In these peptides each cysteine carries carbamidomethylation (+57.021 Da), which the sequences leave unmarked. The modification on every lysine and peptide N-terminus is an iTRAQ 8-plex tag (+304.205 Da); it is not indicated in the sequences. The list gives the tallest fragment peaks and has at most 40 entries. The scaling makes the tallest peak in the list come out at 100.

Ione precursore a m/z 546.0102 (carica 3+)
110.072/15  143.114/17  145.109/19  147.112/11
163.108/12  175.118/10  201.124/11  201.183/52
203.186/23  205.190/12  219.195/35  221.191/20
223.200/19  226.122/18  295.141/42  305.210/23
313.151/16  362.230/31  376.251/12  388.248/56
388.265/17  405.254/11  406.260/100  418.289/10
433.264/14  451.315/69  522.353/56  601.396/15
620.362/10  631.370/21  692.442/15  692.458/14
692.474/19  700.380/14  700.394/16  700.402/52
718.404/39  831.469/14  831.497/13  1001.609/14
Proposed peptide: TPQSLLGLAK (0.99)
Error: -5.7 ppm; Explained intensity: 42%; Bond coverage: 7 of 9; Protein match: non-specific serine/threonine protein kinase (TP53RK, A0ABI7YIA9); Position in protein: 135-144; Organism: Felis catus; Precursor neutral mass: 1635.009 Da
Marked peaks: y(1) 451.315; y(2) 522.353; y(4) 692.458; b(1) 406.260; b(3) 631.370; b(4) 718.404; b(5) 831.497; b(4)-H2O 700.394; int PQS-H2O 295.141; int PQS 313.151; intact tag 305.210

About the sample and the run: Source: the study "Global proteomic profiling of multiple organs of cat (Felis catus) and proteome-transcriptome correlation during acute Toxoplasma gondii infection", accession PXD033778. Derived from Felis catus. Sample conditions: time: 7 days post-infection. Protein digestion was performed with trypsin. Spectra were acquired on TripleTOF 5600.